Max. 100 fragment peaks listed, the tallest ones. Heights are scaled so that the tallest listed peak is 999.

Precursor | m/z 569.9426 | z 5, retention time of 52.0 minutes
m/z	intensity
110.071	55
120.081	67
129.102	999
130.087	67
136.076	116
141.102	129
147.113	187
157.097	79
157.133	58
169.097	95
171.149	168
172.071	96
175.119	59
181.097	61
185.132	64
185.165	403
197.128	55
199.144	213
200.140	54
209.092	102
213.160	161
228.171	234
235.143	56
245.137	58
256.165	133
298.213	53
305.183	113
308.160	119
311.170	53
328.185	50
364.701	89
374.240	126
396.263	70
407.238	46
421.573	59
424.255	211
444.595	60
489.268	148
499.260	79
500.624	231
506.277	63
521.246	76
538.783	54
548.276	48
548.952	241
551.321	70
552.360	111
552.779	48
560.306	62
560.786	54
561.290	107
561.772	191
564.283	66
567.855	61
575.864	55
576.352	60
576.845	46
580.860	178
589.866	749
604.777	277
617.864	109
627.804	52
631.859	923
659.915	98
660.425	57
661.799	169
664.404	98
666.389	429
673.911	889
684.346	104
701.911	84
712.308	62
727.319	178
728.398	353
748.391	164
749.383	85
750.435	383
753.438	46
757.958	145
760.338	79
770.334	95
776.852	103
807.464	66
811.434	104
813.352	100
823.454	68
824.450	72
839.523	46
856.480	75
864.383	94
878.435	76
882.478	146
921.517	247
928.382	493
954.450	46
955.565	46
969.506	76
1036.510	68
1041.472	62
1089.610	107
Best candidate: VVVKPVTRPTTPAPAPT[Dehydrated]PVVKPAAPSTGK
ID confidence: 90%
Share of listed intensity explained: 41%
From protein: Biotin carboxyl carrier protein of acetyl-CoA carboxylase (DWX27_04510, A0A412PGY8)
Protein positions: 44-72
Peak assignments:
129.102 y1-H2O+
130.087 y1-NH3+
147.113 y1+
171.149 a2+
199.144 b2+
245.137 y5++
298.213 b3+
305.183 y3+
364.701 y8++
396.263 internal VKPA
444.595 y14+++
489.268 y5+
500.624 y16+++
560.306 y6+
580.860 b11-H2O++
589.866 b11++
617.864 y13++
666.389 y14++
673.911 b13++
701.911 y15++
728.398 y8+
750.435 y16++
757.958 b15++
807.464 y25+++
856.480 y9+
955.565 y10+

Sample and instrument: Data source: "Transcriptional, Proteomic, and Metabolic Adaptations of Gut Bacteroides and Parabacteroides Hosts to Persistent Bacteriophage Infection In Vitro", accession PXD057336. Protease for the digest: trypsin. Precursors were fragmented using HCD; instrument: Orbitrap Exploris 480.